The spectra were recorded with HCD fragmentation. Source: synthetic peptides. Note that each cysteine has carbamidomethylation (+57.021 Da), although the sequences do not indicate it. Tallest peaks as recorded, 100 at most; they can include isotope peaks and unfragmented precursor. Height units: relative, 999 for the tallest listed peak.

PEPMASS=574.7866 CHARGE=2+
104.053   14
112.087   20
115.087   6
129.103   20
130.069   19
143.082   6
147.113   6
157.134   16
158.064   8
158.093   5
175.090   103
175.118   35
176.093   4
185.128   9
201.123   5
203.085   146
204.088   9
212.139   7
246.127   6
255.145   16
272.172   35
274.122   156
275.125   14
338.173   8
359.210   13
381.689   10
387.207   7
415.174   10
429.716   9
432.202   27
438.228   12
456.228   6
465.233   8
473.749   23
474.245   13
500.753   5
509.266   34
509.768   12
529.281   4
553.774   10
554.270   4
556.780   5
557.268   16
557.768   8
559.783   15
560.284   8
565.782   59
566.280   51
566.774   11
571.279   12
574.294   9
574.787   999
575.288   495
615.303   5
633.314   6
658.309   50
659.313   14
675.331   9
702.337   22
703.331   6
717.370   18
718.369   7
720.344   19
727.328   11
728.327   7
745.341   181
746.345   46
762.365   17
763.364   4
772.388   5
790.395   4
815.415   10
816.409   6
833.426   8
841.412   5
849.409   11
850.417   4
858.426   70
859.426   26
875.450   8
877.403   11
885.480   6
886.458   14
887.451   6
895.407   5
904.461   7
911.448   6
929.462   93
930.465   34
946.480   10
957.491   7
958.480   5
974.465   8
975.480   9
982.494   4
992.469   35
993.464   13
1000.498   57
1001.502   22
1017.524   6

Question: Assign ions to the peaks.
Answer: 104.053 (imm M), 112.087 (imm R-NH3), 115.087 (internal AA-CO), 143.082 (internal AA), 157.134 (internal AL-CO), 158.093 (y1-NH3), 175.090 (a2), 175.118 (y1), 176.093 (a2 M+1), 185.128 (internal AL), 201.123 (internal LS), 203.085 (b2), 204.088 (b2 M+1), 246.127 (a3), 255.145 (y2-NH3), 272.172 (y2), 274.122 (b3), 275.125 (b3 M+1), 338.173 (y5++), 359.210 (a4), 381.689 (y6++), 387.207 (b4), 415.174 (y3-NH3), 429.716 (y7-NH3++), 432.202 (y3), 438.228 (y7++), 456.228 (b5-H2O), 465.233 (y8-NH3++), 473.749 (y8++), 500.753 (y9-NH3++), 509.266 (y9++), 509.768 (y9++ M+1), 565.782 (prec-H2O++), 566.280 (prec-H2O++ M+1), 571.279 (y4-NH3), 574.787 (prec++), 575.288 (prec++ M+1), 658.309 (y5-NH3), 659.313 (y5-NH3 M+1), 675.331 (y5), 717.370 (b7), 718.369 (b7 M+1), 745.341 (y6-NH3), 746.345 (y6-NH3 M+1), 762.365 (y6), 763.364 (y6 M+1), 849.409 (a8), 850.417 (a8 M+1), 858.426 (y7-NH3), 859.426 (y7-NH3 M+1), 875.450 (y7), 877.403 (b8), 929.462 (y8-NH3), 930.465 (y8-NH3 M+1), 946.480 (y8), 974.465 (b9), 1000.498 (y9-NH3), 1001.502 (y9-NH3 M+1), 1017.524 (y9)

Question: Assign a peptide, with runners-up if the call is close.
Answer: MAALSSRCPR
Reliability: 99%
Close rivals: -

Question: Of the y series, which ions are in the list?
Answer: y1, y2, y3, y5, y6, y7, y8 and y9.

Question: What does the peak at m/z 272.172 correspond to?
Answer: Identity of m/z 272.172: y2 - the last 2 residues (PR), charge 1+.

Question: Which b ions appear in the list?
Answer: b2, b3, b4, b7, b8 and b9.